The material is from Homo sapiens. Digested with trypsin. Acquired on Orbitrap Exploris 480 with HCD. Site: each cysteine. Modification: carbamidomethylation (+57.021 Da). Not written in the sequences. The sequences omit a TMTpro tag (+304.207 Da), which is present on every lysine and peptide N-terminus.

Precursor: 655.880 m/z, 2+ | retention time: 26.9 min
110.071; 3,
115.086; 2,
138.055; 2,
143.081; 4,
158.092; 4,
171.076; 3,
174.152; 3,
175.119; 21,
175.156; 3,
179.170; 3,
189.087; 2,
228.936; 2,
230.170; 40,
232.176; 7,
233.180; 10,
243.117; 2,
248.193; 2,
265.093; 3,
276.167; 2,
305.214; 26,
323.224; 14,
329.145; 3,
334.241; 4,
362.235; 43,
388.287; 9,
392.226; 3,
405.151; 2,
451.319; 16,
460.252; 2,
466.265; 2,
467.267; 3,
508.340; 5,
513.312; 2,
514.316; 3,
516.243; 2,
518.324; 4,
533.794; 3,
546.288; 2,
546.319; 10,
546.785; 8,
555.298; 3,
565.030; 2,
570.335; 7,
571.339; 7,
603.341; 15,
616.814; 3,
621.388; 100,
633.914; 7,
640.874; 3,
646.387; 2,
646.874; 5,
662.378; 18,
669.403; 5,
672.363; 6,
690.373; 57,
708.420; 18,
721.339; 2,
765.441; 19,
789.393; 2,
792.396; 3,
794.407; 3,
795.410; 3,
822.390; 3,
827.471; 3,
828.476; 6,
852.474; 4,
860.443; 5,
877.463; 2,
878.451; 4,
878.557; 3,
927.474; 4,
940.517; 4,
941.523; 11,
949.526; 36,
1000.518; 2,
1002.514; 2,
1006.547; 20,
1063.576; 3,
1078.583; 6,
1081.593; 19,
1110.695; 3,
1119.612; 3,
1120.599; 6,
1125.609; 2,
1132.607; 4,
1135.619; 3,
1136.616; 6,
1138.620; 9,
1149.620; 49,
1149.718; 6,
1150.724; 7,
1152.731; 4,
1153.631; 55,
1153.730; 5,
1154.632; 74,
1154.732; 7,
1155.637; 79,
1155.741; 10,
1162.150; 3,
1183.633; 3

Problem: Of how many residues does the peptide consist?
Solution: 7 residues.

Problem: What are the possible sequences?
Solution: GPSGQEK (confidence 0.95)

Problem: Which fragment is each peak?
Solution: 362.235 b1 | 949.526 y6 | 305.214 cleaved tag | 765.441 y4 | 708.420 y3 | 451.319 y1 | 603.341 b4 | 546.319 b3 | 860.443 b6 | 646.874 precursor-H2O^2 | 334.241 a1 | 852.474 y5 | 518.324 a3 | 466.265 y6-H2O^2

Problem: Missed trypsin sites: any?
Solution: No missed cleavages.